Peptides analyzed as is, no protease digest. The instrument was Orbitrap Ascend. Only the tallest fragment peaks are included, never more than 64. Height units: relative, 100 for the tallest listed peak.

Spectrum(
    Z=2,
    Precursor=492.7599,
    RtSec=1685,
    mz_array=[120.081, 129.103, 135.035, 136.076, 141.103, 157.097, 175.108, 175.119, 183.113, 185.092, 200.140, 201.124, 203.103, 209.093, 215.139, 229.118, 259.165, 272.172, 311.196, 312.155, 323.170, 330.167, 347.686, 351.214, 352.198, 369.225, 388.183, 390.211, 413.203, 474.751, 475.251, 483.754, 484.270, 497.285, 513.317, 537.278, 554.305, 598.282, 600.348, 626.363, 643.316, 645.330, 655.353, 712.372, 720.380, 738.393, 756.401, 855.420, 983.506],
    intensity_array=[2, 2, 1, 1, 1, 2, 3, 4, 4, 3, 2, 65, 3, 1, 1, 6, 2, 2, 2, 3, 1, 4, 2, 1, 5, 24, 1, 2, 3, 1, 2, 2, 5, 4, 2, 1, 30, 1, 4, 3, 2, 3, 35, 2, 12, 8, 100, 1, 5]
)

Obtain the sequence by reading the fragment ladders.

Precursor: m/z 492.7599; charge: 2+; neutral mass: 983.505 Da.

y series read C-terminus first; origin at water plus a proton (19.018):
y1 175.119: +156.101 = R
y2 272.172: +97.053 = P
y3 369.225: +97.053 = P
y4 497.285: +128.060 = Q
y5 554.305: +57.020 = G
y6 655.353: +101.048 = T
y7 756.401: +101.048 = T
Intact peptide (MH+) less the final y ion: 228.11 = possibly D + L/I, or E + V, or M + P (order not shown)

Start at 1.007 (a proton) and follow the b series from the N-terminus:
b2 229.118: +228.111 = possibly D + L/I, or E + V, or M + P (order not shown)
b3 330.167: +101.049 = T

Reading, N- to C-terminus: [228.111 Da]TTGQPPR (unresolved stretches are given as masses).

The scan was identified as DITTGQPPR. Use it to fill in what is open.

Gap 228.111 -> DI (228.111)
The peptide's calculated mass is 983.504 Da.

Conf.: 0.99
Labelled peaks: 175.119 -> y(1); 272.172 -> y(2); 369.225 -> y(3); 497.285 -> y(4); 554.305 -> y(5); 655.353 -> y(6); 756.401 -> y(7); 229.118 -> b(2); 330.167 -> b(3); 351.214 -> y(3)-H2O; 352.198 -> y(3)-NH3; 537.278 -> y(5)-NH3; 738.393 -> y(7)-H2O; 312.155 -> b(3)-H2O; 413.203 -> b(4)-H2O; 598.282 -> b(6)-H2O; 201.124 -> a(2); 483.754 -> precursor-H2O^2; 175.108 -> int. TT-CO; 185.092 -> int. TT-H2O; 203.103 -> int. TT; 215.139 -> int. IT; 323.170 -> int. QPP; 388.183 -> int. TTGQ